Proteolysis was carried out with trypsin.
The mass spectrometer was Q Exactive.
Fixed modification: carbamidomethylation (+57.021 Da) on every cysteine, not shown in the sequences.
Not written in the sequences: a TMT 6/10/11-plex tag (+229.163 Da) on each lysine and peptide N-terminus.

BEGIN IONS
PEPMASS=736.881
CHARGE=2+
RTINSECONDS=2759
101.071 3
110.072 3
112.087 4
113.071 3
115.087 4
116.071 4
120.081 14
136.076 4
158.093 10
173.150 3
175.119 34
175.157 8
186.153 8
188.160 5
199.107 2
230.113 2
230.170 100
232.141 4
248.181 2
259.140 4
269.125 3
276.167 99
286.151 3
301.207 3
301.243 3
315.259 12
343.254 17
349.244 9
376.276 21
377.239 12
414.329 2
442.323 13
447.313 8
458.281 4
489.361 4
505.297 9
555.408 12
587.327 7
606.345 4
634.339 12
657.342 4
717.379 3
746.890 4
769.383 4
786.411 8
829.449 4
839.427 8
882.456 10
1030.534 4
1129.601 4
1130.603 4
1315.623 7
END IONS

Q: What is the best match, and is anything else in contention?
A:
  FQETFLSDTR 99%

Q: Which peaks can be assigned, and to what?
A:
101.071 imm. Q
112.087 imm. R-NH3
120.081 imm. F
158.093 y1-NH3
175.119 y1
230.170 whole tag
259.140 y2-NH3
276.167 y2
349.244 a1
377.239 b1
505.297 b2
606.345 a3
634.339 b3
717.379 b4-H2O
839.427 y7
882.456 b5
Probable co-eluting peptide: IVIMPGGGITER [z=2] - b2 442.323, b3 555.408, y8 786.411, y10 1030.534, y11 1129.601